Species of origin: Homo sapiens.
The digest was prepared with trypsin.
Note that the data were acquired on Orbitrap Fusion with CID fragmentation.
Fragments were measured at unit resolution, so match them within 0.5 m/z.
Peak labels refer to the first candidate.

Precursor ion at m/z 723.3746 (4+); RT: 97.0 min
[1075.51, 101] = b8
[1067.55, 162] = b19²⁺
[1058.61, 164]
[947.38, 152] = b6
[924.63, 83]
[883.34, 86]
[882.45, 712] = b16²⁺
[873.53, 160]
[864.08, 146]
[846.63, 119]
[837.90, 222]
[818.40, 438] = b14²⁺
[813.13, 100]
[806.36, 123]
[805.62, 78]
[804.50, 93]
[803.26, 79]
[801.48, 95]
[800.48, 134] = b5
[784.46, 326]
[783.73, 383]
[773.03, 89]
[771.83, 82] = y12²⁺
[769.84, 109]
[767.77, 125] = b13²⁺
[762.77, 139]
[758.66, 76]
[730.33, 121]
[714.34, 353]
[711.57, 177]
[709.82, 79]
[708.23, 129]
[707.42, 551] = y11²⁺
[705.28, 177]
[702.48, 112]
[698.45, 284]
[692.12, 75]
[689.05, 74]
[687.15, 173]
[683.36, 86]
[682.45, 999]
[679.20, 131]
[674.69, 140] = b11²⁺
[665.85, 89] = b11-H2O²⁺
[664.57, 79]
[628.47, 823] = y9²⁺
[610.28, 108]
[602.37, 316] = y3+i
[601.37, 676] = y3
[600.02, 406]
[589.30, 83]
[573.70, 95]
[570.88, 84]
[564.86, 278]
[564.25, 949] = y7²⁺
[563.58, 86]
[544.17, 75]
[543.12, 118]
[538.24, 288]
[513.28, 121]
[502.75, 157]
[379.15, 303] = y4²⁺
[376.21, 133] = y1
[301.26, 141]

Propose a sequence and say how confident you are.
  [TMT6plex]-LEQEAFGAADSEGTGAPSWRPQK[TMT6plex] (99%)